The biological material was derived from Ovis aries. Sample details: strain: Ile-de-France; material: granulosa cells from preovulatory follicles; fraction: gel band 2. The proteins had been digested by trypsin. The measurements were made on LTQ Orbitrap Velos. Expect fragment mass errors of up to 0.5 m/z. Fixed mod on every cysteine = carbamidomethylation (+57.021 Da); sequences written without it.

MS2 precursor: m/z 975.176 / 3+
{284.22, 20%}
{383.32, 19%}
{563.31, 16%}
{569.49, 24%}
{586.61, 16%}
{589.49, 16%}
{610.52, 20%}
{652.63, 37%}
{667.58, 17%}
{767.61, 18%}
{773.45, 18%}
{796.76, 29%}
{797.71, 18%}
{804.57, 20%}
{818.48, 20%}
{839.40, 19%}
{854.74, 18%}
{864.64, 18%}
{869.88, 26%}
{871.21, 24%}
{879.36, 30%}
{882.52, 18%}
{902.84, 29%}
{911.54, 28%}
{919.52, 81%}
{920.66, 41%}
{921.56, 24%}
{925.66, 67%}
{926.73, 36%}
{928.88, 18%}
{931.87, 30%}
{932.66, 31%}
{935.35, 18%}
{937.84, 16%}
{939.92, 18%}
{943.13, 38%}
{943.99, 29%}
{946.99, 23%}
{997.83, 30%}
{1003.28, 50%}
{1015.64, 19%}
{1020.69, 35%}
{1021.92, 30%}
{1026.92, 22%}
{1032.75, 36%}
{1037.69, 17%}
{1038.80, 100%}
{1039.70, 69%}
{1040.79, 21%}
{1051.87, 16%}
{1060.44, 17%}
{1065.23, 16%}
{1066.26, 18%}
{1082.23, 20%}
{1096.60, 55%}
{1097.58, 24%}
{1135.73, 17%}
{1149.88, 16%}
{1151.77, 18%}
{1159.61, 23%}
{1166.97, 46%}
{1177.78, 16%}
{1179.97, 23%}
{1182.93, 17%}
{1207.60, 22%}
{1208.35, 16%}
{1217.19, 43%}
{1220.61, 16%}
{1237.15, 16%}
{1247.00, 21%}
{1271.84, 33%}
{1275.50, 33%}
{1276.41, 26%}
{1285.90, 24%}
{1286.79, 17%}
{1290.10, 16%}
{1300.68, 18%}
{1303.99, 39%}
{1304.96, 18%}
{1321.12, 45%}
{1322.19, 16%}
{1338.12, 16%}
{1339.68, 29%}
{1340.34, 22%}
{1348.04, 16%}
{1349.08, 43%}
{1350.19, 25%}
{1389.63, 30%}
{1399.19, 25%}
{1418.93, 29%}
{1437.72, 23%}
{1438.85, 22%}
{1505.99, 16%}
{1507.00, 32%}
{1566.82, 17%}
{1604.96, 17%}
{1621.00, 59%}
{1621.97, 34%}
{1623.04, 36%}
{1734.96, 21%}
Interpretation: KVFTQEADLSGITDDHKLEVSQVVHK
Assignment confidence: confident
Modified residues: none | Chemical formula: C128H207N35O43 | Monoisotopic mass: 2922.5087 Da | Intensity explained: 45% | Protein match: Serpin domain-containing protein (JEQ12_008023, A0A835ZX46) | Species: Ovis aries | Residues the ladder does not order: T4-A7, S10-T13, V20-S21, Q22-V23, H25-K26
Peak annotations:
* 284.22 = y2
* 383.32 = y3
* 610.52 = y5
* 652.63 = y11++
* 767.61 = y13++
* 796.76 = y7
* 797.71 = y7 isotope
* 804.57 = b7
* 919.52 = b8
* 920.66 = b8 isotope
* 925.66 = y8
* 926.73 = y8 isotope
* 932.66 = y25+++
* 937.84 = y17-H2O++
* 946.99 = y17++
* 1003.28 = y18++
* 1032.75 = b9
* 1038.80 = y9
* 1039.70 = y9 isotope
* 1051.87 = y19-H2O++
* 1149.88 = y10-NH3
* 1166.97 = y10
* 1275.50 = y23++
* 1285.90 = y11-H2O
* 1286.79 = y11-H2O isotope
* 1303.99 = y11
* 1304.96 = y11 isotope
* 1321.12 = b24++
* 1349.08 = y24++
* 1389.63 = b25++ or y25-H2O++
* 1418.93 = y12
* 1505.99 = b14
* 1621.00 = b15
* 1621.97 = b15 isotope